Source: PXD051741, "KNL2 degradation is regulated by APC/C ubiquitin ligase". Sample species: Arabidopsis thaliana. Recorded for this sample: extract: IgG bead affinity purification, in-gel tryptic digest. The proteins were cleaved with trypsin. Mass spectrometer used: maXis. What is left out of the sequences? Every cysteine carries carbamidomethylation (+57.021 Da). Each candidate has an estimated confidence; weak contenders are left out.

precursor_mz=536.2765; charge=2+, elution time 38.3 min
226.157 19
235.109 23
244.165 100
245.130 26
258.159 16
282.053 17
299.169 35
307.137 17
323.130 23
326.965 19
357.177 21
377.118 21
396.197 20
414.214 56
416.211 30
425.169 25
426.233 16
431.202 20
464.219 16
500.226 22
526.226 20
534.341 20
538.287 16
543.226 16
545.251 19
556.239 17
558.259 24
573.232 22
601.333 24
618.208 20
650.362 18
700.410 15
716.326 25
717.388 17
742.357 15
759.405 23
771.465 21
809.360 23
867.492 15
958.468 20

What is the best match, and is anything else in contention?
{"LWNIEGDPK": "almost certain"}

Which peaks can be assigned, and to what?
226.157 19 y2-H2O
235.109 23 n/a
244.165 100 y2
245.130 26 n/a
258.159 16 n/a
282.053 17 n/a
299.169 35 n/a
307.137 17 n/a
323.130 23 n/a
326.965 19 n/a
357.177 21 int(NIE)
377.118 21 n/a
396.197 20 b3-H2O
414.214 56 b3
416.211 30 y4
425.169 25 n/a
426.233 16 n/a
431.202 20 n/a
464.219 16 n/a
500.226 22 n/a
526.226 20 n/a
534.341 20 n/a
538.287 16 n/a
543.226 16 n/a
545.251 19 y5
556.239 17 n/a
558.259 24 n/a
573.232 22 n/a
601.333 24 n/a
618.208 20 n/a
650.362 18 n/a
700.410 15 n/a
716.326 25 n/a
717.388 17 n/a
742.357 15 n/a
759.405 23 n/a
771.465 21 n/a
809.360 23 n/a
867.492 15 n/a
958.468 20 y8

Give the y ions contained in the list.
y2, y4, y5 and y8.

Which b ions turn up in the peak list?
b3.